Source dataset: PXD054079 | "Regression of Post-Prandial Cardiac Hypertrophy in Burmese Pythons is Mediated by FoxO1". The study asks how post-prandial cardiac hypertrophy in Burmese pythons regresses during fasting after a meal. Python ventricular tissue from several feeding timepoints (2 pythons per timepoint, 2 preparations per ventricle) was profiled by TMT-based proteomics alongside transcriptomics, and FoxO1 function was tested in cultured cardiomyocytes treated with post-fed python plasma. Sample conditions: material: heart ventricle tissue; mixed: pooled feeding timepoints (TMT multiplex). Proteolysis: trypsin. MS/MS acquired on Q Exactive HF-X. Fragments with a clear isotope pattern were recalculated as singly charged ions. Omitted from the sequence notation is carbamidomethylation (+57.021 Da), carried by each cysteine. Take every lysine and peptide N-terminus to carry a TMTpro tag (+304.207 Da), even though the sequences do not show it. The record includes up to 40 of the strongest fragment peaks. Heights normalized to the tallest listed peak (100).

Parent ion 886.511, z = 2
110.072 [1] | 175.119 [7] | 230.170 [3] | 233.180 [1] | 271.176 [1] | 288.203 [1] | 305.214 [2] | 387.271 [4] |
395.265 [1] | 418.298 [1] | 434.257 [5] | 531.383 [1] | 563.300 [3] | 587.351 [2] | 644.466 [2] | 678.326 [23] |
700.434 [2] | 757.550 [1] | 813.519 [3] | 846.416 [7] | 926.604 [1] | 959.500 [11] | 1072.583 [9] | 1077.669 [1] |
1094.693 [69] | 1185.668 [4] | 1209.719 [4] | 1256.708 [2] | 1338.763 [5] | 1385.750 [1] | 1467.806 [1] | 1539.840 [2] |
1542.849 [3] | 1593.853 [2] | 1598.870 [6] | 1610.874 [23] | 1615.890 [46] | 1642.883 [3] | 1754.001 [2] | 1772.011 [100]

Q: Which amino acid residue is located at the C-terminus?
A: Residue: arginine (R).

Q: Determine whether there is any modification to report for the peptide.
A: No, none to report.

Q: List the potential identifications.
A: EEDPAILIAEVLR
Estimated probability: 99%

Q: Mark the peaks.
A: 175.12 y1; 271.18 y2-NH3; 288.20 y2; 305.21 cleaved tag; 387.27 y3; 395.27 internal PAIL; 434.26 b1; 563.30 b2; 587.35 y5; 678.33 b3; 700.43 y6; 813.52 y7; 846.42 b5; 926.60 y8; 959.50 b6; 1072.58 b7; 1077.67 y10-NH3; 1094.69 y10; 1185.67 b8; 1209.72 y11; 1256.71 b9; 1338.76 y12; 1385.75 b10; 1772.01 precursor